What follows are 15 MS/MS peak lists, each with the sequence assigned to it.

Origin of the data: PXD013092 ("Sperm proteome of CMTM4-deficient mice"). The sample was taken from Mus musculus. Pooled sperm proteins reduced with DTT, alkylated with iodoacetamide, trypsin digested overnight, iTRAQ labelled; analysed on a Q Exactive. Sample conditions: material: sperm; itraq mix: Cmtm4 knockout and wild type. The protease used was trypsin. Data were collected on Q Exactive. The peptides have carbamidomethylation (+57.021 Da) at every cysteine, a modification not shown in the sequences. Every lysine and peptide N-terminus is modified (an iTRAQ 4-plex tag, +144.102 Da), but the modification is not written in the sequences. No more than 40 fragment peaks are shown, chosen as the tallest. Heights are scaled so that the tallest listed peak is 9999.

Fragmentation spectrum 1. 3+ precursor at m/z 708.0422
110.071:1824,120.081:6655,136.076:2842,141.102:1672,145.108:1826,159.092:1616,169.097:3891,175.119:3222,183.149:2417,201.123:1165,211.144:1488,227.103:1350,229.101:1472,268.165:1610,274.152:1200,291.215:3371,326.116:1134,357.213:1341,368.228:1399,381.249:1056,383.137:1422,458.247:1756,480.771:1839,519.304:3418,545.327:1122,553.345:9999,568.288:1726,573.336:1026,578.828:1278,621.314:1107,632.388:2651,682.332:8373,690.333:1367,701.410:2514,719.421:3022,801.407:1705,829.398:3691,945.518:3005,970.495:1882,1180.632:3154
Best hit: EFFNFLPLSSQDPAPIR
How sure: confident
Other possibilities: nothing close
Explained intensity: 56%
Backbone bonds with an ion: 8 of 16
Precursor neutral mass: 2121.105 Da
Ion assignments: Imm-F = 120.081, int PA-CO = 141.102, whole tag = 145.108, int PA = 169.097, y1 = 175.119, int LP-CO = 183.149, int LS = 201.123, int LP = 211.144, b1 = 274.152, y3-NH3 = 368.228, y5 = 553.345, b3 = 568.288, b4 = 682.332, a5 = 801.407, b5 = 829.398, y9 = 970.495, y11 = 1180.632

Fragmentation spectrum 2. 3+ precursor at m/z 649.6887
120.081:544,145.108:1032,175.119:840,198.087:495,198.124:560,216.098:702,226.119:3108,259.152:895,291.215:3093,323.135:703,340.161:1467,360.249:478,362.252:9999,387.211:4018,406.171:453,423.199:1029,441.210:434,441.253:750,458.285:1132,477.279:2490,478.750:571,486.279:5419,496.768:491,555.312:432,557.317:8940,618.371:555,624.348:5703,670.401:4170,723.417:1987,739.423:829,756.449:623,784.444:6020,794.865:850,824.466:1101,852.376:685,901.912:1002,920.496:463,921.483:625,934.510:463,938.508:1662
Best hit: NQVALNPQNTVFDAK
How sure: confident
Other possibilities: nothing close
Explained intensity: 87%
Backbone bonds with an ion: 13 of 14
Precursor neutral mass: 1946.044 Da
Ion assignments: Imm-F = 120.081, whole tag = 145.108, int NT-H2O = 198.087, int PQ-CO = 198.124, int NT = 216.098, int PQ = 226.119, b1 = 259.152, y1 = 291.215, int NPQ = 340.161, y2 = 362.252, b2 = 387.211, int PQNT = 441.210, a3 = 458.285, y3 = 477.279, b3 = 486.279, b4 = 557.317, y4 = 624.348, b5 = 670.401, y5 = 723.417, a6 = 756.449, b6 = 784.444, y6 = 824.466, y7-H2O = 920.496, y7-NH3 = 921.483, y7 = 938.508

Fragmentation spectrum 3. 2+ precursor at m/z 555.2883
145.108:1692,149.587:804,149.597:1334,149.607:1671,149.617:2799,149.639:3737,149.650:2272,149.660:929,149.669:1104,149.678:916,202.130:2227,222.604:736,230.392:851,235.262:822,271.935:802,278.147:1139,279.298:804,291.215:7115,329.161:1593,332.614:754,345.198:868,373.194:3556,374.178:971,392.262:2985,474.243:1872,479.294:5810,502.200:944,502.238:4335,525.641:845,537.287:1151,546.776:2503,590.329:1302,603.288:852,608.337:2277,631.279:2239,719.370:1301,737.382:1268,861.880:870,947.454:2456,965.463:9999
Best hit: GGNEESTK
How sure: confident
Other possibilities: nothing close
Explained intensity: 51%
Backbone bonds with an ion: 6 of 7
Precursor neutral mass: 1108.562 Da
Ion assignments: whole tag = 145.108, b1 = 202.130, y1 = 291.215, a3 = 345.198, b3 = 373.194, y2 = 392.262, a4 = 474.243, y3 = 479.294, b4 = 502.238, precursor-NH3++ = 546.776, y4-H2O = 590.329, a5 = 603.288, y4 = 608.337, b5 = 631.279, y5-H2O = 719.370, y5 = 737.382

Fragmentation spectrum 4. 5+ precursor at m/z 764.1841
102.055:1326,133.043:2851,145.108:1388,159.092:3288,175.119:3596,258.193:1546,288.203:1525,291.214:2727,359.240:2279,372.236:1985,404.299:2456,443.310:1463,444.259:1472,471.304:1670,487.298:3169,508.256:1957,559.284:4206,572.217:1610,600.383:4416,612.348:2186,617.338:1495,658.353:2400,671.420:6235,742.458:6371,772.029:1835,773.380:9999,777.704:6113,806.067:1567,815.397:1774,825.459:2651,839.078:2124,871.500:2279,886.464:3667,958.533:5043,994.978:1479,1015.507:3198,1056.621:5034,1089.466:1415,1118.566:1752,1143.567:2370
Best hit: LADDVDLEQVANETHGHVGADLAALCSEAALQAIR
How sure: confident
Other possibilities: nothing close
Explained intensity: 71%
Backbone bonds with an ion: 22 of 34
Precursor neutral mass: 3815.884 Da
Ion assignments: Imm-E = 102.055, Imm-C(cam) = 133.043, whole tag = 145.108, y1 = 175.119, b1 = 258.193, y2 = 288.203, y3 = 359.240, b3 = 444.259, y4 = 487.298, b4 = 559.284, y5 = 600.383, b5 = 658.353, y6 = 671.420, y7 = 742.458, b6 = 773.380, b21+++ = 777.704, b22+++ = 815.397, b23+++ = 839.078, y8 = 871.500, b7 = 886.464, y9 = 958.533, b17++ = 994.978, b8 = 1015.507, y10 = 1118.566, b9 = 1143.567

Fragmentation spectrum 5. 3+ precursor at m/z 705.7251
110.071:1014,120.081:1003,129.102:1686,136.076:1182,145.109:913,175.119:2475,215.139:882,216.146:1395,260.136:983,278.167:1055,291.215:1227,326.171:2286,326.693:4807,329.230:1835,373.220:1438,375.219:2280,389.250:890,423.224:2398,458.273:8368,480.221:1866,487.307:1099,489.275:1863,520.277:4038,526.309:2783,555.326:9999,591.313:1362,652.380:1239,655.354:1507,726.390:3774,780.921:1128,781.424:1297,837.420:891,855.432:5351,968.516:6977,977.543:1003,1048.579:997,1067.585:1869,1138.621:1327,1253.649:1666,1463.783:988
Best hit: AIEPPPLDAVIEAEHTLR
How sure: confident
Other possibilities: nothing close
Explained intensity: 78%
Backbone bonds with an ion: 15 of 17
Precursor neutral mass: 2114.153 Da
Ion assignments: Imm-H = 110.071, whole tag = 145.109, y1 = 175.119, int TL = 215.139, b1 = 216.146, int PLD = 326.171, b2 = 329.230, y3 = 389.250, int PPLD = 423.224, b3 = 458.273, int PPPLD = 520.277, y4 = 526.309, b4 = 555.326, int PPPLDA = 591.313, b5 = 652.380, y5 = 655.354, y6 = 726.390, y14++ = 780.921, y14++ isotope = 781.424, y7-H2O = 837.420, y7 = 855.432, y8 = 968.516, b8 = 977.543, b9 = 1048.579, y9 = 1067.585, y10 = 1138.621, y11 = 1253.649, y13 = 1463.783

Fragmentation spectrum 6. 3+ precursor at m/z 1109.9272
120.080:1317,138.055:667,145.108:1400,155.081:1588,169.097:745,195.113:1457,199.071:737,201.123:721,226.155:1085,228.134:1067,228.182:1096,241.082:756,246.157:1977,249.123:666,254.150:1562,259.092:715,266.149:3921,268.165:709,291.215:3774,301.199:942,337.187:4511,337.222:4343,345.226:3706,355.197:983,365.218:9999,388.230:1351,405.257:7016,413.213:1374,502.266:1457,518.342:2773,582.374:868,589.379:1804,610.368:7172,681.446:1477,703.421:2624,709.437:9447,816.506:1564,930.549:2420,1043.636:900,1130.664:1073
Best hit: TVPPAVPGVTFLSGGQSEEEASINLNAINK
How sure: probable
Other possibilities: nothing close
Explained intensity: 86%
Backbone bonds with an ion: 13 of 29
Precursor neutral mass: 3326.760 Da
Ion assignments: Imm-F = 120.080, whole tag = 145.108, int PG = 155.081, int PA = 169.097, int PP = 195.113, int VT = 201.123, int IN = 228.134, int EE-H2O = 241.082, b1 = 246.157, int TF = 249.123, int VPG = 254.150, int EE = 259.092, int PPA = 266.149, int PAV = 268.165, y1 = 291.215, b2 = 345.226, int PGVT = 355.197, int VPPA = 365.218, y2-NH3 = 388.230, y2 = 405.257, int NLNA = 413.213, int PGVTF = 502.266, y3 = 518.342, a5 = 582.374, y4 = 589.379, b5 = 610.368, a6 = 681.446, y5 = 703.421, b6 = 709.437, y6 = 816.506, y7 = 930.549, y8 = 1043.636, y9 = 1130.664

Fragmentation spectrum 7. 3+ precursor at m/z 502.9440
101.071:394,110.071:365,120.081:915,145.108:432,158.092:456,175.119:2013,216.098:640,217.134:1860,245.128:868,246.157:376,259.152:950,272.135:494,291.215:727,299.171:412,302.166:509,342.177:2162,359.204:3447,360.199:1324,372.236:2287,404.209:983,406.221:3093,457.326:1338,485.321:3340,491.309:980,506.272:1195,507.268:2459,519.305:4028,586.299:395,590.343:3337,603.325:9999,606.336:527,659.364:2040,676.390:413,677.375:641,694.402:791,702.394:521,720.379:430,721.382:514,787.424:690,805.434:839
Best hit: NFLASQVPFPSR
How sure: confident
Other possibilities: nothing close
Explained intensity: 69%
Backbone bonds with an ion: 10 of 11
Precursor neutral mass: 1505.810 Da
Ion assignments: Imm-Q = 101.071, Imm-F = 120.081, whole tag = 145.108, y1-NH3 = 158.092, y1 = 175.119, int SQ = 216.098, y2-NH3 = 245.128, b1 = 259.152, y5++ = 302.166, y3-NH3 = 342.177, y3 = 359.204, b2 = 406.221, a3 = 491.309, y4 = 506.272, b3 = 519.305, y5-NH3 = 586.299, b4 = 590.343, y5 = 603.325, b5-H2O = 659.364, b5 = 677.375, y6 = 702.394, b6-H2O = 787.424, b6 = 805.434

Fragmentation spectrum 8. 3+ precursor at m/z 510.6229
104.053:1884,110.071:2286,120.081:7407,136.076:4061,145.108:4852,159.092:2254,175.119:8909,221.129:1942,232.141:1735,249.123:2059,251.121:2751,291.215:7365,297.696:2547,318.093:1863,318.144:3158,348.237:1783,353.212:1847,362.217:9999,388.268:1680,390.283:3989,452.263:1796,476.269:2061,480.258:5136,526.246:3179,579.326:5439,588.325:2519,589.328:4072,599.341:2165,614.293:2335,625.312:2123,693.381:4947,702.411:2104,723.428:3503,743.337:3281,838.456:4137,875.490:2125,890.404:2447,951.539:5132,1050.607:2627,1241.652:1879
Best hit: STFVLDEFKR
How sure: confident
Other possibilities: nothing close
Explained intensity: 53%
Backbone bonds with an ion: 8 of 9
Precursor neutral mass: 1528.847 Da
Ion assignments: Imm-F = 120.081, whole tag = 145.108, y1 = 175.119, int TF-CO = 221.129, b1 = 232.141, int TF = 249.123, y3++ = 297.696, y4-H2O++ = 353.212, y4++ = 362.217, a3 = 452.263, y6++ = 476.269, b3 = 480.258, b4 = 579.326, y8++ = 599.341, y4 = 723.428, y5 = 838.456, y6 = 951.539, y7 = 1050.607

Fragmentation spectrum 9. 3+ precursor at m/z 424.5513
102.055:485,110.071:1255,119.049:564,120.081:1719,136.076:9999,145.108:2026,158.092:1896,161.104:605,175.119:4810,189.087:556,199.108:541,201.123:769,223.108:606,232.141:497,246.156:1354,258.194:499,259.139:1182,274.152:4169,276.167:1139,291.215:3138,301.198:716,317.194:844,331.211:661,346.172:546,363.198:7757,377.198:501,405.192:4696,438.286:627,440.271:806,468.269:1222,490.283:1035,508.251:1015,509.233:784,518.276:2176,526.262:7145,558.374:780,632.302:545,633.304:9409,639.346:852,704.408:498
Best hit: EMIDIYSTR
How sure: confident
Other possibilities: nothing close
Explained intensity: 79%
Backbone bonds with an ion: 8 of 8
Precursor neutral mass: 1270.632 Da
Ion assignments: Imm-E = 102.055, Imm-Y = 136.076, whole tag = 145.108, y1-NH3 = 158.092, y1 = 175.119, int ST = 189.087, a1 = 246.156, y2-NH3 = 259.139, b1 = 274.152, y2 = 276.167, y3-NH3 = 346.172, y3 = 363.198, a2 = 377.198, b2 = 405.192, a3 = 490.283, y4-H2O = 508.251, y4-NH3 = 509.233, b3 = 518.276, y4 = 526.262, b4 = 633.304, y5 = 639.346

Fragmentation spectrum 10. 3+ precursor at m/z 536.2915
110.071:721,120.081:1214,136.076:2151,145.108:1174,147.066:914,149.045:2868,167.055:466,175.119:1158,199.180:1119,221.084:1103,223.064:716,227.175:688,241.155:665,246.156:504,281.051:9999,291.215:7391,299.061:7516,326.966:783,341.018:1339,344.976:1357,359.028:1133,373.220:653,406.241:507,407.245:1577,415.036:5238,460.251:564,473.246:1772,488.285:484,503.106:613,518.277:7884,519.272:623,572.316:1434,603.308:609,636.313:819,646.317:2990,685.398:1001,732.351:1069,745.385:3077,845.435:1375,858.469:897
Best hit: SDIGEVILVGGM[Oxidation]TR
How sure: probable
Other possibilities: nothing close
Explained intensity: 19%
Backbone bonds with an ion: 6 of 13
Precursor neutral mass: 1605.853 Da
Ion assignments: whole tag = 145.108, y1 = 175.119, b3 = 460.251, y5-CH4SO = 473.246, y6-CH4SO = 572.316, y6 = 636.313, b5 = 646.317, y7-CH4SO = 685.398, b6 = 745.385, b7 = 858.469

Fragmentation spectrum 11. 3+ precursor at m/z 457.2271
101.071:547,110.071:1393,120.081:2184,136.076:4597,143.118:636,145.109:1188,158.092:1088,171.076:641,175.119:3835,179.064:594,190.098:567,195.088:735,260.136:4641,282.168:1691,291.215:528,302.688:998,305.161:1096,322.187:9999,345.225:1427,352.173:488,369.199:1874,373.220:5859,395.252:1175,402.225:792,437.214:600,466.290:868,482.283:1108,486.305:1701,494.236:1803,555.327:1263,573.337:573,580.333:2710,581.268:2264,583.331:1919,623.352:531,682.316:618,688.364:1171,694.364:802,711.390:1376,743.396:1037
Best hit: DIISDTSGDFR
How sure: confident
Other possibilities: nothing close
Explained intensity: 60%
Backbone bonds with an ion: 10 of 10
Precursor neutral mass: 1368.659 Da
Ion assignments: Imm-F = 120.081, whole tag = 145.109, y1-NH3 = 158.092, y1 = 175.119, b1 = 260.136, y2-NH3 = 305.161, y2 = 322.187, a2 = 345.225, b2 = 373.220, y3 = 437.214, b3 = 486.305, y4 = 494.236, b4-H2O = 555.327, b4 = 573.337, y5 = 581.268, y6 = 682.316, b5 = 688.364

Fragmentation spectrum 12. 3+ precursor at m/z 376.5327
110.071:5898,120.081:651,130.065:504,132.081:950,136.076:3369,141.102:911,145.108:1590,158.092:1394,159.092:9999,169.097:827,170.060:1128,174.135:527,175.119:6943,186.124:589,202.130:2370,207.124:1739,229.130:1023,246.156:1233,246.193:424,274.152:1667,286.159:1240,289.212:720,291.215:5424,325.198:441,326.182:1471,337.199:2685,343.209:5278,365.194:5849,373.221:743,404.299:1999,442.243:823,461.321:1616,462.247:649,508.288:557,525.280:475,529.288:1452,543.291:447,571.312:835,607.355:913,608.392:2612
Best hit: GYPHWPAR
How sure: confident
Other possibilities: nothing close
Explained intensity: 67%
Backbone bonds with an ion: 7 of 7
Precursor neutral mass: 1126.576 Da
Ion assignments: Imm-H = 110.071, Imm-Y = 136.076, int PA-CO = 141.102, whole tag = 145.108, y1-NH3 = 158.092, Imm-W = 159.092, int PA = 169.097, a1 = 174.135, y1 = 175.119, b1 = 202.130, y2-NH3 = 229.130, y2 = 246.156, y3-H2O = 325.198, y3-NH3 = 326.182, a2 = 337.199, y3 = 343.209, b2 = 365.194, b3 = 462.247, y4 = 529.288

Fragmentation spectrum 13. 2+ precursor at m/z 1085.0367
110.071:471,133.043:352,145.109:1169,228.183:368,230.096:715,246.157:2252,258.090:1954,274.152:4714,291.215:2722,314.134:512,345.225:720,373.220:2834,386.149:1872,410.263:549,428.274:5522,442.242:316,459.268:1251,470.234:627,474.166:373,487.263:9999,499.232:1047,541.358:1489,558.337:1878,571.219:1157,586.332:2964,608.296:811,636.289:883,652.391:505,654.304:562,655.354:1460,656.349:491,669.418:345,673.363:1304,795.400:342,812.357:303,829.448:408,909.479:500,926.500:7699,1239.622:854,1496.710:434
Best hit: EVNVSPCPTDPCQLHK
How sure: confident
Other possibilities: nothing close
Explained intensity: 95%
Backbone bonds with an ion: 12 of 15
Precursor neutral mass: 2168.059 Da
Ion assignments: Imm-H = 110.071, Imm-C(cam) = 133.043, whole tag = 145.109, int PC-CO = 230.096, a1 = 246.157, int PC = 258.090, b1 = 274.152, y1 = 291.215, int PTD = 314.134, a2 = 345.225, b2 = 373.220, int PCQ = 386.149, y2-H2O = 410.263, y2 = 428.274, a3 = 459.268, b3-NH3 = 470.234, int CPTD = 474.166, b3 = 487.263, int PCQL = 499.232, y3 = 541.358, a4 = 558.337, int PCPTD = 571.219, b4 = 586.332, int PCQLH = 636.289, y4-NH3 = 652.391, b5-H2O = 655.354, y4 = 669.418, b5 = 673.363, y5 = 829.448, y6-NH3 = 909.479, y6 = 926.500, y9 = 1239.622, y11 = 1496.710

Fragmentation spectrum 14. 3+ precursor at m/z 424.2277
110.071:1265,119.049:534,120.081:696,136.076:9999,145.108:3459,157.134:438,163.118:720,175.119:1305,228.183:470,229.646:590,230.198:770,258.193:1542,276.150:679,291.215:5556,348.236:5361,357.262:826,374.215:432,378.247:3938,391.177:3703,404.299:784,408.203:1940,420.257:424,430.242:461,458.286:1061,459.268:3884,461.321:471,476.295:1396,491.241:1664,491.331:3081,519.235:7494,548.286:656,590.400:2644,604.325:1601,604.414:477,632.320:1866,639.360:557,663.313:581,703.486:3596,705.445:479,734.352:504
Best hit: MDQLYQGK
How sure: confident
Other possibilities: nothing close
Explained intensity: 62%
Backbone bonds with an ion: 7 of 7
Precursor neutral mass: 1269.661 Da
Ion assignments: Imm-Y = 136.076, whole tag = 145.108, b1 = 276.150, y1 = 291.215, y2 = 348.236, b2 = 391.177, y3-H2O = 458.286, y3-NH3 = 459.268, y3 = 476.295, a3 = 491.241, b3 = 519.235, a4 = 604.325, b4 = 632.320, y4 = 639.360

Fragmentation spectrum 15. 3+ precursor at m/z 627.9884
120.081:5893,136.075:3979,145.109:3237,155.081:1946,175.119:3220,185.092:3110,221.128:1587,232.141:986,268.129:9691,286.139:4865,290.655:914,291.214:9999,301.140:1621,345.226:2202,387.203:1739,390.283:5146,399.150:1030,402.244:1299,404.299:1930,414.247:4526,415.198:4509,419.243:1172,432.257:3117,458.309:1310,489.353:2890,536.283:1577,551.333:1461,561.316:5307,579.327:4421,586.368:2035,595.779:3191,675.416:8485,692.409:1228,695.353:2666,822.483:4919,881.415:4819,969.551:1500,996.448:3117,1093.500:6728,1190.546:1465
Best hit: SISFIPPDGEFELMR
How sure: confident
Other possibilities: nothing close
Explained intensity: 44%
Backbone bonds with an ion: 11 of 14
Precursor neutral mass: 1880.943 Da
Ion assignments: Imm-F = 120.081, whole tag = 145.109, y1 = 175.119, b1 = 232.141, b2 = 345.226, int PDGE = 399.150, b3-H2O = 414.247, y3 = 419.243, b3 = 432.257, a4 = 551.333, b4-H2O = 561.316, b4 = 579.327, y10++ = 595.779, b5 = 692.409, y5 = 695.353, y7 = 881.415, y8 = 996.448, y9 = 1093.500, y10 = 1190.546